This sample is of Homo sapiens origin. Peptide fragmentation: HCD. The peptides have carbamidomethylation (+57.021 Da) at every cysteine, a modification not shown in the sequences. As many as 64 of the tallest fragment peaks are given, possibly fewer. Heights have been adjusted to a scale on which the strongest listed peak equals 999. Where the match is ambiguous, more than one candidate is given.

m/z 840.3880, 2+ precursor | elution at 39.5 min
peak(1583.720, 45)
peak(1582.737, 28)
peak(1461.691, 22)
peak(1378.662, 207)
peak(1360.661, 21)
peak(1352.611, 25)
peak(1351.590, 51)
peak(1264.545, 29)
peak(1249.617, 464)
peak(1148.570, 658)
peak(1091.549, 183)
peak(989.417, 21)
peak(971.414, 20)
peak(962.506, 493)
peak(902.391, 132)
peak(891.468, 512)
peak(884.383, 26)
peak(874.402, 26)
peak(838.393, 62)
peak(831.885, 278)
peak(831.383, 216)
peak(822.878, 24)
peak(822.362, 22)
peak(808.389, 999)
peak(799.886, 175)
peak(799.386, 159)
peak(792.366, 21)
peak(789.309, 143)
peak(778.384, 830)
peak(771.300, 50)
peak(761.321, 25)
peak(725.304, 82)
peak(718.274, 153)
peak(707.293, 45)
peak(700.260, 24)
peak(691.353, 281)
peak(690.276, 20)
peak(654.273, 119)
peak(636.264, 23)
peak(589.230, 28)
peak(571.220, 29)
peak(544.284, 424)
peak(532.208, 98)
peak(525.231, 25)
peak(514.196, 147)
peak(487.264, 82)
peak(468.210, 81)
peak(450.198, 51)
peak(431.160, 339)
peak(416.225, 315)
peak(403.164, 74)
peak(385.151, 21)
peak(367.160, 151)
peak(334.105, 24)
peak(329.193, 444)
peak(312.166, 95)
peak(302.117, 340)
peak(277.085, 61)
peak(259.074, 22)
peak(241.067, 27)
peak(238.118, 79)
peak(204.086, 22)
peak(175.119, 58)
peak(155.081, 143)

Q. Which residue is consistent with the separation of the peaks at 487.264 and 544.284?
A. Gap: 57.020 | Match: glycine (G) | Residue mass: 57.021

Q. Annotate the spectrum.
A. 175.119: y(1), 329.193: y(3), 416.225: y(4), 487.264: y(5), 544.284: y(6), 691.353: y(7), 778.384: y(8), 891.468: y(9), 962.506: y(10), 1091.549: y(11), 1148.570: y(12), 1249.617: y(13), 1378.662: y(14), 155.081: b(2), 302.117: b(3), 431.160: b(4), 532.208: b(5), 589.230: b(6), 718.274: b(7), 789.309: b(8), 902.391: b(9), 989.417: b(10), 1264.545: b(13), 1351.590: b(14), 312.166: y(3)-NH3, 1360.661: y(14)-H2O, 1461.691: y(15)-CH4SO, 238.118: b(3)-CH4SO, 367.160: b(4)-CH4SO, 468.210: b(5)-CH4SO, 514.196: b(5)-H2O, 525.231: b(6)-CH4SO, 571.220: b(6)-H2O, 654.273: b(7)-CH4SO, 700.260: b(7)-H2O, 771.300: b(8)-H2O, 838.393: b(9)-CH4SO, 884.383: b(9)-H2O, 971.414: b(10)-H2O, 403.164: a(4), 690.276: a(7), 874.402: a(9), 808.389: prec-CH4SO 2+, 831.383: prec-H2O 2+, 259.074: int. M[+15.9949]E-H2O, 277.085: int. M[+15.9949]E, 334.105: int. GM[+15.9949]E, 831.885: prec-H2O 2+ isotope

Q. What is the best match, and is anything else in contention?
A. PGM[+15.9949]ETGEALSFGASPGR
P(correct): 99%